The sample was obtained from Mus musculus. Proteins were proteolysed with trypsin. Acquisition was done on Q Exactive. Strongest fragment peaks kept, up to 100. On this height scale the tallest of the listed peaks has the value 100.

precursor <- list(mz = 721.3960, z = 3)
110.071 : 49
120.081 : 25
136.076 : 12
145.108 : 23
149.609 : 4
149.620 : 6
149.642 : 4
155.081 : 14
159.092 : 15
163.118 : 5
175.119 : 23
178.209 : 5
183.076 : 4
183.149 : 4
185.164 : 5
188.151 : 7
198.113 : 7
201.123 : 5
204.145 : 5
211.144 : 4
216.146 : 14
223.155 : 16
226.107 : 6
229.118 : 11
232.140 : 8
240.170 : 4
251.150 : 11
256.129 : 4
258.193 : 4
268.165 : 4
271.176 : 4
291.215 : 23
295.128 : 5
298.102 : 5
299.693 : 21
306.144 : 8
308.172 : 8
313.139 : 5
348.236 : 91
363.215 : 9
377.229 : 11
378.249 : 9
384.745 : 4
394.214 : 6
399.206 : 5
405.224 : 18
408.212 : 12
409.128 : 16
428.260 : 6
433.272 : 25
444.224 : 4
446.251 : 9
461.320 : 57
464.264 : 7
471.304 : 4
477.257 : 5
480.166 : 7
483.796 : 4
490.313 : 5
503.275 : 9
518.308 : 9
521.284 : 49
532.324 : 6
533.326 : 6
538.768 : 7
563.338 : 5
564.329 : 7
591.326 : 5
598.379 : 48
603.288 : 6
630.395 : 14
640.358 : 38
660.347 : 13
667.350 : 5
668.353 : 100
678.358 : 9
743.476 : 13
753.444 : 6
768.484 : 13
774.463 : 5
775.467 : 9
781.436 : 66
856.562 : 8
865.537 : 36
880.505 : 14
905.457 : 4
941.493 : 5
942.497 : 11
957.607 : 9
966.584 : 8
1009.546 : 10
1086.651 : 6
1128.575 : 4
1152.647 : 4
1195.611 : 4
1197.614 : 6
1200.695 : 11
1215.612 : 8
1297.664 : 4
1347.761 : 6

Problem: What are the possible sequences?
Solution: (itraq4)-SPVYSHFNETLLGVSVIR
How sure: 99%

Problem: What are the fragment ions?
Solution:
175.12: y1
630.40: y6
743.48: y7
856.56: y8
957.61: y9
1086.65: y10
1200.70: y11
1347.76: y12
232.14: b1
428.26: b3
591.33: b4
678.36: b5
408.21: b6^2
538.77: b8^2
603.29: b9^2
271.18: y2-NH3
660.35: b5-H2O
399.21: b6-H2O^2
204.15: a1
110.07: Imm-H
120.08: Imm-F
136.08: Imm-Y
145.11: intact tag
Probably mixed in: (itraq4)-AFTGFIVEADTPGIHIGK(itraq4) (3+), giving y1 291.22, y2 348.24, b2 363.22, y3 461.32, b3 464.26, b4 521.28, y4 598.38, b5 668.35, y6 768.48, b6 781.44, y7 865.54, b7 880.51, y8 966.58, b8 1009.55, y10 1152.65, b10 1195.61